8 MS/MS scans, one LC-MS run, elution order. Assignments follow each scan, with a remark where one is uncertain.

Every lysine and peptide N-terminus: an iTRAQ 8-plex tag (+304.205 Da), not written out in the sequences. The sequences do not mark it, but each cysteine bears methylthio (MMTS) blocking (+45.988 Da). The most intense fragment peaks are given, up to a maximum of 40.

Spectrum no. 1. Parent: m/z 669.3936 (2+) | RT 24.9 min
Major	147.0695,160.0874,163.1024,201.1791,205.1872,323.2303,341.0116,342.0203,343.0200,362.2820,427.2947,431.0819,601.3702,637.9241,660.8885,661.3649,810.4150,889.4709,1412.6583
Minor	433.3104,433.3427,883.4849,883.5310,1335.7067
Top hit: VWFRNRR, 0.35
Marked peaks: 660.8885 p-NH3++, 601.3702 y4

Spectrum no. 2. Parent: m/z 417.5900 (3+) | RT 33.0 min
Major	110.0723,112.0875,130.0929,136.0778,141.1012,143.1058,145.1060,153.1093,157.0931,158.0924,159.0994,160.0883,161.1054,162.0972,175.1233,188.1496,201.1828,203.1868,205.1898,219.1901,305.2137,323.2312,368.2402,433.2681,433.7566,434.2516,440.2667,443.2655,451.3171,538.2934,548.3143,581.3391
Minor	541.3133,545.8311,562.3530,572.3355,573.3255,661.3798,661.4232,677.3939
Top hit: unidentified

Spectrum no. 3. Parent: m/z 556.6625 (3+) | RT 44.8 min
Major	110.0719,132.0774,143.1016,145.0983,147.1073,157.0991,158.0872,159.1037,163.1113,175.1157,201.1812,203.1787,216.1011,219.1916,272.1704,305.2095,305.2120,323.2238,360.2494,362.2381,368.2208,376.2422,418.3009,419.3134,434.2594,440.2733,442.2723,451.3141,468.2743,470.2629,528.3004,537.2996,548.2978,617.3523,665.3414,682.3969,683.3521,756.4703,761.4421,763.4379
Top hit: none found

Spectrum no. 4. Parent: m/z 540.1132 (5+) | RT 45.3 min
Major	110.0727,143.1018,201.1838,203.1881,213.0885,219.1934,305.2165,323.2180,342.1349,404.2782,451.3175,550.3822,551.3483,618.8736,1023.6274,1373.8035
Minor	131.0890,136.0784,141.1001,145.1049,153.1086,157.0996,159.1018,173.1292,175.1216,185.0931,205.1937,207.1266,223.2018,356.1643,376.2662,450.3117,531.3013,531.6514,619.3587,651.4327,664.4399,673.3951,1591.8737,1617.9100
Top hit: unassigned

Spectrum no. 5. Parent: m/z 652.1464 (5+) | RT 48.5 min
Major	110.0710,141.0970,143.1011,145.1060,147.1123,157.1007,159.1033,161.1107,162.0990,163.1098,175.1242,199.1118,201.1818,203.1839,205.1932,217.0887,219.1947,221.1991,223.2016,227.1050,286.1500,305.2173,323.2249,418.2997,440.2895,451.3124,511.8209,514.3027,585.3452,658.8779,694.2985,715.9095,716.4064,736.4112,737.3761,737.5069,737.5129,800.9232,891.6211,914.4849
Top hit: no reliable match

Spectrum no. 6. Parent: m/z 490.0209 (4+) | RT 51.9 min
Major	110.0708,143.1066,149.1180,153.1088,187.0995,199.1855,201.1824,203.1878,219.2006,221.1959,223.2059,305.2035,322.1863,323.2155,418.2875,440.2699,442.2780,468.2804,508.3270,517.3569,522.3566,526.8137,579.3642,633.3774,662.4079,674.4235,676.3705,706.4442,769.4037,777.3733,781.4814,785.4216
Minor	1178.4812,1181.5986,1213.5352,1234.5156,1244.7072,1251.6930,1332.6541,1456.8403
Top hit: no confident match

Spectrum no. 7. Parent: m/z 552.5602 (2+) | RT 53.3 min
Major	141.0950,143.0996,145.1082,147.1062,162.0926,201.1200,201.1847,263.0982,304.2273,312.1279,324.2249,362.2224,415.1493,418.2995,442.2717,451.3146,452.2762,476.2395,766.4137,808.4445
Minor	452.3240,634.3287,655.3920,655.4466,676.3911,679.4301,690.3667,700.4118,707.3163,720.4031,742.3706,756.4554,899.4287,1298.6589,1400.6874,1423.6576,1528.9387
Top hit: no confident match

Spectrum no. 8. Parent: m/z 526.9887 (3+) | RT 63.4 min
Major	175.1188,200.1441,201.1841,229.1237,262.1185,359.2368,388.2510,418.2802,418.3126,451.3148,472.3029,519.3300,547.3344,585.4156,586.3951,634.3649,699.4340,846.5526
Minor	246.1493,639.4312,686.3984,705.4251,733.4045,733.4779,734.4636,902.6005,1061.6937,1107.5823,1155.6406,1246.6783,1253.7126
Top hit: TLDVFNIILAR, 0.50
Marked peaks: 634.3649 b3, 175.1188 y1, 585.4156 y5, 359.2368 y3

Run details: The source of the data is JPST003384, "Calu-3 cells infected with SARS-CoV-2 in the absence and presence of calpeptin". In terms of species, the sample is from Homo sapiens. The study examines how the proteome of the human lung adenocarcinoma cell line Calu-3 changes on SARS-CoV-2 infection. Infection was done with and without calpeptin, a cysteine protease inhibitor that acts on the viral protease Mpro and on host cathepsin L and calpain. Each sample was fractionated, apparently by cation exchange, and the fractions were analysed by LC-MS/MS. Experimental condition: strain: Calu-3; material: cells. Proteolysis was carried out with trypsin. MS instrument: TripleTOF 5600.